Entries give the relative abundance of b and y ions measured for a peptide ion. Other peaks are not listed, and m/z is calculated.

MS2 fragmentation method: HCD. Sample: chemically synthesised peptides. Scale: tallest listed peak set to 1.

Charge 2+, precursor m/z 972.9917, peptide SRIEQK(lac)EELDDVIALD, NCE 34
<peaks>
* 244.140 (0.06) b2
* 247.129 (0.25) y2
* 318.166 (0.07) y3
* 357.224 (0.04) b3
* 486.267 (0.20) b4
* 536.767 (0.37) b8++
* 593.309 (0.12) b9++
* 614.326 (0.22) b5
* 650.823 (0.11) b10++
* 708.336 (0.26) b11++
* 757.870 (0.10) b12++
* 814.442 (0.38) b6
* 943.484 (0.40) b7
* 1072.527 (0.60) b8
* 1185.611 (0.10) b9
* 1300.638 (0.20) b10
* 1415.665 (1.00) b11
* 1514.733 (0.46) b12
* 1627.817 (0.08) b13
* 1698.854 (0.04) b14
</peaks>

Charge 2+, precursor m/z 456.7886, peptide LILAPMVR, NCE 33
<peaks>
* 175.119 (0.21) y1
* 227.175 (0.28) b2
* 251.644 (0.10) y4++
* 274.187 (0.02) y2
* 340.259 (0.03) b3
* 405.228 (0.02) y3
* 502.281 (0.33) y4
* 573.318 (0.26) y5
* 686.402 (1.00) y6
* 799.486 (0.04) y7
</peaks>

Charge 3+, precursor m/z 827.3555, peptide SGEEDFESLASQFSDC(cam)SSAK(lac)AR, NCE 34
<peaks>
* 145.061 (0.11) b2
* 175.119 (1.00) y1
* 246.156 (0.16) y2
* 274.103 (0.09) b3
* 517.309 (0.16) y4
* 518.173 (0.12) b5
* 604.341 (0.16) y5
* 691.373 (0.26) y6
</peaks>

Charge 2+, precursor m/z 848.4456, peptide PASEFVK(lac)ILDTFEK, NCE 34
<peaks>
* 147.113 (0.26) y1
* 169.097 (1.00) b2
* 256.129 (0.66) b3
* 276.155 (0.25) y2
* 385.172 (0.68) b4
* 416.216 (0.04) b7++
* 423.224 (0.31) y3
* 472.758 (0.02) b8++
* 524.271 (0.76) y4
* 532.240 (0.52) b5
* 631.309 (0.29) b6
* 639.298 (0.54) y5
* 752.383 (0.84) y6
* 764.401 (0.04) y12++
* 831.425 (0.29) b7
* 865.467 (0.73) y7
* 944.509 (0.14) b8
* 1057.593 (0.04) b9
* 1065.583 (0.94) y8
* 1164.651 (0.51) y9
* 1172.620 (0.04) b10
* 1311.719 (0.41) y10
* 1440.762 (0.13) y11
* 1527.794 (0.38) y12
* 1598.831 (0.14) y13
</peaks>

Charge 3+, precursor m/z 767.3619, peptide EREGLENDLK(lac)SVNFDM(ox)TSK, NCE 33
<peaks>
* 147.113 (0.25) y1
* 234.145 (0.06) y2
* 299.131 (0.05) y5++
* 335.193 (0.06) y3
* 472.209 (0.11) b8++
* 472.215 (0.11) b4
* 482.228 (0.11) y4
* 585.299 (0.08) b5
* 597.255 (0.11) y5
* 714.342 (0.16) b6
* 744.323 (0.14) y6
* 828.385 (0.10) b7
* 858.366 (0.39) y7
* 943.412 (1.00) b8
* 957.435 (0.18) y8
* 1044.467 (0.39) y9
* 1056.496 (0.39) b9
* 1244.583 (0.14) y10
* 1256.612 (0.14) b10
</peaks>

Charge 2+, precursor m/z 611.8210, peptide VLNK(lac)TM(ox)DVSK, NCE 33
<peaks>
* 147.113 (0.11) y1
* 213.160 (0.55) b2
* 234.145 (0.33) y2
* 298.141 (0.04) y5++
* 327.203 (0.11) b3
* 333.213 (0.13) y3
* 448.240 (0.15) y4
* 448.723 (0.11) y7++
* 505.745 (0.17) y8++
* 527.319 (0.09) b4
* 562.287 (0.10) y9++
* 595.276 (0.21) y5
* 628.366 (0.01) b5
* 696.323 (0.80) y6
* 890.429 (0.03) b7
* 896.439 (0.41) y7
* 1010.482 (1.00) y8
* 1123.566 (0.15) y9
</peaks>

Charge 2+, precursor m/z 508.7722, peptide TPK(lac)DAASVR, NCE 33
<peaks>
* 175.119 (0.30) y1
* 199.108 (0.09) b2
* 274.187 (0.03) y2
* 361.219 (0.04) y3
* 399.224 (0.07) b3
* 409.722 (0.07) y7++
* 432.257 (0.08) y4
* 458.248 (1.00) y8++
* 503.294 (0.19) y5
* 514.251 (0.04) b4
* 618.321 (0.49) y6
* 818.437 (0.42) y7
* 915.489 (0.09) y8
</peaks>

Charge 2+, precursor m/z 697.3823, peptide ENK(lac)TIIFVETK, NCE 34
<peaks>
* 147.113 (0.26) y1
* 244.093 (0.08) b2
* 248.160 (0.69) y2
* 377.203 (0.45) y3
* 444.209 (0.33) b3
* 476.271 (0.51) y4
* 545.257 (0.03) b4
* 575.840 (0.03) y9++
* 623.340 (0.99) y5
* 658.341 (0.02) b5
* 736.424 (1.00) y6
* 771.425 (0.02) b6
* 849.508 (0.64) y7
* 950.556 (0.90) y8
* 1150.672 (0.18) y9
</peaks>

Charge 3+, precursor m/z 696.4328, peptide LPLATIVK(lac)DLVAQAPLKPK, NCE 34
<peaks>
* 147.113 (0.08) y1
* 211.144 (0.45) b2
* 244.166 (0.52) y2
* 291.702 (0.11) y5++
* 324.228 (0.10) b3
* 372.261 (0.16) y3
* 395.265 (0.08) b4
* 426.769 (0.06) y8++
* 454.794 (0.16) b8++
* 496.313 (0.21) b5
* 512.308 (0.20) b9++
* 532.845 (0.03) y10++
* 568.850 (0.06) b10++
* 582.397 (0.76) y5
* 609.397 (0.21) b6
* 618.384 (0.05) b11++
* 653.434 (0.43) y6
* 653.903 (0.12) b12++
* 708.465 (0.27) b7
* 739.951 (0.08) y13++
* 781.493 (0.29) y7
* 796.493 (0.08) y14++
* 847.017 (0.06) y15++
* 852.530 (1.00) y8
* 882.535 (0.19) y16++
* 908.582 (0.07) b8
* 939.077 (0.09) y17++
* 951.599 (0.44) y9
* 987.604 (0.05) y18++
* 1023.608 (0.91) b9
* 1064.683 (0.10) y10
* 1136.693 (0.19) b10
* 1179.710 (0.22) y11
* 1379.826 (0.14) y12
* 1478.894 (0.06) y13
</peaks>

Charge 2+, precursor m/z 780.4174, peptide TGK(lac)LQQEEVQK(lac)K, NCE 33
<peaks>
* 147.113 (0.30) y1
* 159.076 (0.05) b2
* 347.229 (0.30) y2
* 359.193 (1.00) b3
* 472.277 (0.10) b4
* 475.287 (0.17) y3
* 574.356 (0.19) y4
* 703.398 (0.12) y5
* 832.441 (0.23) y6
* 960.500 (0.24) y7
* 1088.558 (0.23) y8
* 1201.642 (0.27) y9
</peaks>

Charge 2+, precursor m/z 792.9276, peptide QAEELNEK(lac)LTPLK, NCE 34
<peaks>
* 147.113 (0.38) y1
* 200.103 (0.25) b2
* 260.197 (0.21) y2
* 329.146 (0.17) b3
* 357.250 (1.00) y3
* 458.188 (0.08) b4
* 458.297 (0.46) y4
* 571.381 (0.16) y5
* 771.497 (0.27) y6
* 900.540 (0.19) y7
* 1014.583 (0.70) y8
* 1127.667 (0.38) y9
* 1256.710 (0.28) y10
* 1385.752 (0.28) y11
* 1456.789 (0.14) y12
</peaks>

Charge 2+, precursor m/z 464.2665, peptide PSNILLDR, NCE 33
<peaks>
* 175.119 (0.39) y1
* 185.092 (0.20) b2
* 290.146 (0.05) y2
* 299.135 (0.23) b3
* 403.230 (0.18) y3
* 412.219 (0.06) b4
* 516.314 (0.47) y4
* 525.303 (0.01) b5
* 629.398 (0.21) y5
* 743.441 (0.51) y6
* 830.473 (1.00) y7
</peaks>